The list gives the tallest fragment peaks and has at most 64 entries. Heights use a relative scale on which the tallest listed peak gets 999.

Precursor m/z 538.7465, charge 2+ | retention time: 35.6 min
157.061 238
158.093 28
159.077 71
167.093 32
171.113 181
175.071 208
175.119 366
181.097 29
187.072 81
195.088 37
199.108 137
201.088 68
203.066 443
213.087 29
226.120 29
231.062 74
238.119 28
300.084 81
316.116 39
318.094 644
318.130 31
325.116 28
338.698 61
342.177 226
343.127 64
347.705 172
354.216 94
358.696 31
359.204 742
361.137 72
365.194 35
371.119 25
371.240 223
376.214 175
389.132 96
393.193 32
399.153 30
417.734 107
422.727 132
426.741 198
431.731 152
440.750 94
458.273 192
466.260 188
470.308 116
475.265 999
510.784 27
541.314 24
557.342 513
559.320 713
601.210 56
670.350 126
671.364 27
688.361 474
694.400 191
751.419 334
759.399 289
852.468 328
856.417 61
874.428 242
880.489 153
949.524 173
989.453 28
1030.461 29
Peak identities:
- y1, 175.119
- y3, 359.204
- y4, 458.273
- y5, 559.320
- y6, 688.361
- y7, 759.399
- y8, 874.428
- y9, 989.453
- b2, 203.066
- b3, 318.094
- b4, 389.132
- y1-NH3, 158.093
- y3-NH3, 342.177
- y5-H2O, 541.314
- y6-H2O, 670.350
- y8-H2O, 856.417
- b3-H2O, 300.084
- b4-H2O, 371.119
- b6-H2O, 601.210
- a2, 175.071
- a4, 361.137
- int(DA-CO), 159.077
- int(DA), 187.072
- int(AE), 201.088
- int(DD), 231.062
- int(DAE), 316.116
Call: SDDAETVPSR [confident]
Molecular formula: C42H69N13O20; Error: +0.2 ppm; Intensity explained: 50%; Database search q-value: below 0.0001; Protein match: PD-(D/E)XK endonuclease-like domain-containing protein (SPO3872, Q5LLQ0); Position in protein: 636-645; Protein's organism: Ruegeria pomeroyi
Probably co-isolated: GAPTGHSVPVR, charge 2, m/z 539.29; its peaks: b3 226.120, y3 371.240, y4 470.308, y5 557.342, y6 694.400, y7 751.419, y8 852.468, y9 949.524

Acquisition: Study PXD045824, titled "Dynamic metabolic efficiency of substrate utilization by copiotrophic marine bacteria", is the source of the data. Species in the dataset: Alteromonas macleodii and Ruegeria pomeroyi DSS-3. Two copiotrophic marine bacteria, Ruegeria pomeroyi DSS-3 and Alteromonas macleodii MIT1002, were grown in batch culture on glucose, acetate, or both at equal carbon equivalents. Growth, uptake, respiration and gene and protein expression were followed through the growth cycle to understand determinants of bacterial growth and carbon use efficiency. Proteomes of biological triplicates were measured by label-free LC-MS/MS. The sample: strain: DSS-3; material: cells; medium: acetate. Proteins were subjected to digestion with trypsin. Instrument | Orbitrap Fusion.